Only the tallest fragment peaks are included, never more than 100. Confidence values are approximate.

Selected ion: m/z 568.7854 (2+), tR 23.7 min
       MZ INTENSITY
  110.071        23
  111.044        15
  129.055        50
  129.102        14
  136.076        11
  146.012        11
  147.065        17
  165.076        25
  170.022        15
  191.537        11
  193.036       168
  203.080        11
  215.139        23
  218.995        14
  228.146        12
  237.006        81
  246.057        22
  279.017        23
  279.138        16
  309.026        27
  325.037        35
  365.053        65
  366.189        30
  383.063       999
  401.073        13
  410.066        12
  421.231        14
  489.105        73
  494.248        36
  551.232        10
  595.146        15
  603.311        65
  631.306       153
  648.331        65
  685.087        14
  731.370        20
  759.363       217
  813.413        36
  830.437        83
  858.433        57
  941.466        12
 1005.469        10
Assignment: ARHEHQVM[+15.9949]L (confident)
Modifications: oxidation on M8 | Formula: C47H77N17O14S | Precursor mass error: +0.5 ppm | Share of listed intensity explained: 28% | Source protein: Non-POU domain-containing octamer-binding protein (NONO, Q15233) | Protein positions: 303-311 | Precursor neutral mass: 1135.556 Da | Residues the ladder does not order: A1-R2, H3-E4
Matched peaks:
110.071 immonium H
215.139 y2-CH4SO
228.146 b2
279.138 y2
494.248 b4
603.311 a5
631.306 b5
731.370 a6
759.363 b6
830.437 a7
858.433 b7
941.466 b8-CH4SO
1005.469 b8

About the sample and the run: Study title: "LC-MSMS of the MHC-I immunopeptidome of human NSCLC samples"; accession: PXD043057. The origin of the sample is Homo sapiens. Sample conditions: material: lung tumor tissue; clinical group: non-small cell lung carcinoma; extract: MHC class I immunoprecipitation (W6/32), eluted peptides. Take into account that no protease digestion was applied to these peptides. Measured on orbitrap.